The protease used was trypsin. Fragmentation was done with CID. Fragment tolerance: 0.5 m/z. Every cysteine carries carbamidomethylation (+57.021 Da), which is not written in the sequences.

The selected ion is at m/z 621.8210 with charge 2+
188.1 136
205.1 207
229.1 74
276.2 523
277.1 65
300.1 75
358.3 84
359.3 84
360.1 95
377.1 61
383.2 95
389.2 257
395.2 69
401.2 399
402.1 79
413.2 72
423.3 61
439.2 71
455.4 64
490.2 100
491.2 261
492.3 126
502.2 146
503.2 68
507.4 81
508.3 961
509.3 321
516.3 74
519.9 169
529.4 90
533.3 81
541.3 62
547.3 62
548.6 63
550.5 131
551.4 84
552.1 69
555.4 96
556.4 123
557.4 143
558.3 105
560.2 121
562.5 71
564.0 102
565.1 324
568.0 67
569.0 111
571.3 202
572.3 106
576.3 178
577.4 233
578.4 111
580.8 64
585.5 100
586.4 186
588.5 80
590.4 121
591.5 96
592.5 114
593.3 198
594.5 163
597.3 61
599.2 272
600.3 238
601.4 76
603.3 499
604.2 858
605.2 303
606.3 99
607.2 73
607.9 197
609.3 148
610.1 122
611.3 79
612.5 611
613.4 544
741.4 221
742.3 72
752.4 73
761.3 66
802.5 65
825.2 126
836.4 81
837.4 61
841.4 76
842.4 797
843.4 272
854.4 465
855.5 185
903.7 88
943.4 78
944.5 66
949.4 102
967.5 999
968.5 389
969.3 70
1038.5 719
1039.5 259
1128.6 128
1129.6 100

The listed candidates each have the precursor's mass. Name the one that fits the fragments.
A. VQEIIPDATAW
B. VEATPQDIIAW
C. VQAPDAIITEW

VEATPQDIIAW, option B. In terms of matched b and y ions, the counts are 5 for A, 13 for B and 4 for C.

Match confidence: 0.99
Assignments: y_1+ at 205.1, y_2+ at 276.2, y_3+ at 389.2, y_4+ at 502.2, y_7+ at 842.4, y_8+ at 943.4, b_2+ at 229.1, b_3+ at 300.1, b_4+ at 401.2, b_7+ at 741.4, b_8+ at 854.4, b_9+ at 967.5, b_10+ at 1038.5, b_4-H2O+ at 383.2, b_6-NH3+ at 609.3, b_8-H2O+ at 836.4, b_9-H2O+ at 949.4, parent-H2O++ at 612.5, b_4+ M+1 at 402.1, b_7+ M+1 at 742.3, y_7+ M+1 at 843.4, b_8+ M+1 at 855.5, b_9+ M+1 at 968.5, b_10+ M+1 at 1039.5